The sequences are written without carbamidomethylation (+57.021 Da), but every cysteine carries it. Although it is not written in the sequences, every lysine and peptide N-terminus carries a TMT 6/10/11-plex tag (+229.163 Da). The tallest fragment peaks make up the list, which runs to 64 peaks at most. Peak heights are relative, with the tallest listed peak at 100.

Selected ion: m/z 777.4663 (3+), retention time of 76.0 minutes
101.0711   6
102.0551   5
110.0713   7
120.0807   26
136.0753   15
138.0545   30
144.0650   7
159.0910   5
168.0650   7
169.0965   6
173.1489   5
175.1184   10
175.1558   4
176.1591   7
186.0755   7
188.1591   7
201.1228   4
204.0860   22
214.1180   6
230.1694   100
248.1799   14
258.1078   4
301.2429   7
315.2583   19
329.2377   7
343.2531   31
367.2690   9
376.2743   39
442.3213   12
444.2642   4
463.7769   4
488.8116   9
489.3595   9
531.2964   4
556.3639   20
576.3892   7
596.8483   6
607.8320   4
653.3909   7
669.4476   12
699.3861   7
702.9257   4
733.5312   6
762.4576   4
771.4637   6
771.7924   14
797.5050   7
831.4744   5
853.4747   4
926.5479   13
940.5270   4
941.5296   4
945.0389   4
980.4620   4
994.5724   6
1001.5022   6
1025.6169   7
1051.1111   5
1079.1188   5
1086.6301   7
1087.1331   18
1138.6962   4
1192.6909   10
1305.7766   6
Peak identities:
376.27: y1 +K
733.53: y2 +K
367.27: y2²⁺
488.81: y4²⁺ +NE
1192.69: y6 +SE
596.85: y6²⁺
1305.78: y7 +L
653.39: y7²⁺
702.93: y8²⁺ +V
831.47: y10²⁺ +QE
945.04: y12²⁺ +NL
994.57: y13²⁺ +V
343.25: b1 +I
442.32: b2 +V
556.36: b3 +N
669.45: b4 +L
797.51: b5 +Q
926.55: b6 +E
1025.62: b7 +V
1138.70: b8 +L
315.26: a1
771.46: p-H2O³⁺
771.79: p-NH3³⁺
101.07: immonium Q
102.06: immonium E
230.17: tag ion
Plausible peptides:
1) IVNLQEVLSENEKK [0.99]
Modified residues: only the fixed ones
Explained intensity: 55%
Bonds covered: 11 of 13
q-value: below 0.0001
Protein's organism: Mus musculus
Residues the ladder does not order: S9-E10, N11-E12

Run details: Species of origin: Mus musculus. Recorded for this sample: material: CD4+ T cell blasts; extract: streptavidin affinity purification; mixed: p110δ-AviTag vs control pull-down, unstimulated vs TCR-stimulated. Protease for the digest: trypsin. Acquisition details: instrument Q Exactive Plus, fragmentation HCD.